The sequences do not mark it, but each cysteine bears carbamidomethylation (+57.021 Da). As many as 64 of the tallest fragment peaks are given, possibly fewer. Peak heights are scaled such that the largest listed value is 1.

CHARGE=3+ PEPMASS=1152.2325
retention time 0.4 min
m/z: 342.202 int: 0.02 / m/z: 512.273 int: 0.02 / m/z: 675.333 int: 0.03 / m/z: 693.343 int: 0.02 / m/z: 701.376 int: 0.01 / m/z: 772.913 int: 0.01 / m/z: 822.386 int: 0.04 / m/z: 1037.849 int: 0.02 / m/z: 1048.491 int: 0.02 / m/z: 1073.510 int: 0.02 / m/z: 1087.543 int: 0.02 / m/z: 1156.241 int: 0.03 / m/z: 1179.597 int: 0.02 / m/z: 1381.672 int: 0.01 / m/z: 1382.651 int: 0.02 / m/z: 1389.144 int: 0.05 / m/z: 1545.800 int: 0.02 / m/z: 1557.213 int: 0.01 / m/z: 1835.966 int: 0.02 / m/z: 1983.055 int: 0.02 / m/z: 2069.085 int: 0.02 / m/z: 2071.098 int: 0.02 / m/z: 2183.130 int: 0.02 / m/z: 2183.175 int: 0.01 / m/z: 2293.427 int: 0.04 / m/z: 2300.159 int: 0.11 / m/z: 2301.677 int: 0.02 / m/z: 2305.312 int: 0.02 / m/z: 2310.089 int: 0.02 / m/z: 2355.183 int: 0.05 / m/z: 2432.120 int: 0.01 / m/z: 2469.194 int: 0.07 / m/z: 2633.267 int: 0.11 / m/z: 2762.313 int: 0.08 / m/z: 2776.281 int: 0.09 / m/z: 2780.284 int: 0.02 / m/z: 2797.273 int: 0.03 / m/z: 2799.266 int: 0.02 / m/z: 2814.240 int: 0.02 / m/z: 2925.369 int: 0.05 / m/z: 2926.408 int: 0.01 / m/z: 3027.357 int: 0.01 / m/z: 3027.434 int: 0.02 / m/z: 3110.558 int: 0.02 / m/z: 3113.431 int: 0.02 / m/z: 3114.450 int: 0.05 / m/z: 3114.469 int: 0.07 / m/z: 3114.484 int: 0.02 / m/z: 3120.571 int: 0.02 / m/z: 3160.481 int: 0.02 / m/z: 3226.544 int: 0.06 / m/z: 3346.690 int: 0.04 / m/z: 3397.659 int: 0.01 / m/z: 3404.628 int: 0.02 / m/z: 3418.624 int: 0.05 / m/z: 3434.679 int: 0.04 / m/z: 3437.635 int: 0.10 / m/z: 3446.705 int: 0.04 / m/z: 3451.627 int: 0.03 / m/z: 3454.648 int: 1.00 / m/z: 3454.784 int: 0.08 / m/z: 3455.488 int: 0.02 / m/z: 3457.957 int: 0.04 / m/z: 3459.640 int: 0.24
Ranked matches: {"DLLSTYEYDGDNSPVIQGSALGALNGDEKWVK": "90%"}
Modifications: none
Intensity explained: 49%
Bond coverage: 9 of 31
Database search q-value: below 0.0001
From protein: Elongation factor Tu (tuf, A0A3M7TJ53)
Observed mass: 3453.676 Da
Residues whose order the peaks leave open: D1-L2, S4-T5, Y8-D9, G10-D11, S13-Q17, G18-K32
Assigned peaks: 772.913 y15²⁺; 2069.085 y20; 2183.130 y21; 2355.183 y23; 2633.267 y25; 2762.313 y26; 1381.672 y26²⁺; 2925.369 y27; 3113.431 y29; 1557.213 y29²⁺; 3226.544 y30; 342.202 b3; 693.343 b6; 822.386 b7; 512.273 b5-H2O; 675.333 b6-H2O; 3454.648 precursor; 3114.450 y29 iso1

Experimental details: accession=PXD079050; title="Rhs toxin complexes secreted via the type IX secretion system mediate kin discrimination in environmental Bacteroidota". Biological source: Chryseobacterium nematophagum. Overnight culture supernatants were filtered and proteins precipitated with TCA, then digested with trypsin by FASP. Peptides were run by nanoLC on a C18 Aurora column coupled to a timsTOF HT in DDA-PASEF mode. Conditions of this sample: material: culture supernatant (secreted proteins); time: overnight culture; extract: TCA precipitation. Proteolysis was carried out with trypsin. MS used: timsTOF HT.